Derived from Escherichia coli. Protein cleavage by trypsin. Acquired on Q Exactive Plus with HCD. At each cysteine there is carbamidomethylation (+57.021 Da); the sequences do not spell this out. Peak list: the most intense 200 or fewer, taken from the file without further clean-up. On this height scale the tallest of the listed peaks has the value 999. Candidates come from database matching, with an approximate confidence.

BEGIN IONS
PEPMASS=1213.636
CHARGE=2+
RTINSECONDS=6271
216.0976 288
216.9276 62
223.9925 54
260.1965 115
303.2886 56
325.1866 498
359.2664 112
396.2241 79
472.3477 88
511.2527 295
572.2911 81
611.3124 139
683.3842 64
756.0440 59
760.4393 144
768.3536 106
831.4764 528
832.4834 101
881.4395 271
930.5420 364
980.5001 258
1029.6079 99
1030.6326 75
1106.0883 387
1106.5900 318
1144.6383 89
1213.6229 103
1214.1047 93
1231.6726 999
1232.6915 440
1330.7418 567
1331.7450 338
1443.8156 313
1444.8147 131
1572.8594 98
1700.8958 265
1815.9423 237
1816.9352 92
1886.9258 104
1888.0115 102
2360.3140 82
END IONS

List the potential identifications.
SQPLNADQELVSDVVACQLVIK (firm, 99%)

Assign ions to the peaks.
260.1965: y2
359.2664: y3
472.3477: y4
760.4393: y6
831.4764: y7
930.5420: y8
1029.6079: y9
1144.6383: y10
1231.6726: y11
1330.7418: y12
1443.8156: y13
1572.8594: y14
1815.9423: y16
1106.0883: y20 2+
216.0976: b2
611.3124: b6
325.1866: int. PLN
396.2241: int. PLNA
511.2527: int. PLNAD
832.4834: y7 isotope
1106.5900: y20 2+ isotope
1331.7450: y12 isotope
1444.8147: y13 isotope
1816.9352: y16 isotope

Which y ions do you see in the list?
y2, y3, y4, y6, y7, y8, y9, y10, y11, y12, y13, y14, y16 and y20.

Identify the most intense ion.
That peak, m/z 1231.6726, is y11: the last 11 residues (SDVVACQLVIK), charge 1+.